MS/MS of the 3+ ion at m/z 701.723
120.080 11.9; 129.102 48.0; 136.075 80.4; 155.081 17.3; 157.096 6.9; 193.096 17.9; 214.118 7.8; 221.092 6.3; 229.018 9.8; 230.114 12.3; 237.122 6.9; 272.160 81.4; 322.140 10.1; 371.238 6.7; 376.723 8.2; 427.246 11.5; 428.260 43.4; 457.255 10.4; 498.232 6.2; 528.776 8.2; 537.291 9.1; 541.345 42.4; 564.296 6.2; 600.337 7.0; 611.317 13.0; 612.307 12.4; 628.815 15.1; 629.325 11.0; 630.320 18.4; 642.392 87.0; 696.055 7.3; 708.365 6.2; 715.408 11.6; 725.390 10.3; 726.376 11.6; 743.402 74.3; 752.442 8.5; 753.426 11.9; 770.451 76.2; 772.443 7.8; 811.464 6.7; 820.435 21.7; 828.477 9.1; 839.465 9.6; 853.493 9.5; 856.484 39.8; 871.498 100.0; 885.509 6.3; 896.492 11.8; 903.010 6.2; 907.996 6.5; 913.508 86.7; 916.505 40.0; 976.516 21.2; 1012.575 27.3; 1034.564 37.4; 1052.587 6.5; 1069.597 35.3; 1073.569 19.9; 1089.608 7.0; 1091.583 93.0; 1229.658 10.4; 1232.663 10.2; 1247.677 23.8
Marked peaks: 136.075 is Y immonium, 155.081 is PG internal, 157.096 is y2-H2O, 193.096 is GY-CO internal, 214.118 is VN internal, 221.092 is GY internal, 230.114 is TQ internal, 272.160 is y3, 322.140 is GYT internal, 371.238 is TLR internal, 376.723 is y7-H2O++, 427.246 is y8-H2O++, 428.260 is y4, 457.255 is b9++, 537.291 is y10-H2O++, 541.345 is y5, 612.307 is b6-H2O, 630.320 is b6, 642.392 is y6, 715.408 is a7, 725.390 is b7-H2O, 726.376 is b7-NH3, 743.402 is b7, 752.442 is y7-H2O, 753.426 is y7-NH3, 770.451 is y7, 839.465 is b8-NH3, 853.493 is y8-H2O, 856.484 is b8, 871.498 is y8, 885.509 is a9, 907.996 is b17-NH3++, 913.508 is b9, 916.505 is b17++, 1012.575 is b10, 1034.564 is y9, 1069.597 is b11, 1073.569 is y10-H2O, 1091.583 is y10, 1229.658 is y12-H2O, 1232.663 is b12, 1247.677 is y12
Shortlist:
1. KVNNSSLIGVGYTQTLRPGV (prob. 99%)
Modifications: none
Monoisotopic mass: 2102.1484 Da
Explained intensity: 83%
Bonds covered: 12 of 19
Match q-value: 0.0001
Protein: Non-selective voltage-gated ion channel VDAC2 (VDAC2, P45880)
Protein positions: 247-266
Stretches of unproven order: K1-S6, P18-V20

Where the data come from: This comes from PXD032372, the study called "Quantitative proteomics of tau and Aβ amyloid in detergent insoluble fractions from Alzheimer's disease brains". Source species: Homo sapiens. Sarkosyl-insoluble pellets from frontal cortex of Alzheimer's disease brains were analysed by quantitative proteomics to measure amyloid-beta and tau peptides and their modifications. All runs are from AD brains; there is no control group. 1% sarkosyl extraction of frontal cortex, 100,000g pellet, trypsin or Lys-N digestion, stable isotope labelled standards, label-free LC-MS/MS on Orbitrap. Sample details: material: frontal cortex; clinical group: Alzheimer's disease. Peptides were produced with Lys-N as the protease. How were the spectra acquired? On Orbitrap Eclipse, using HCD.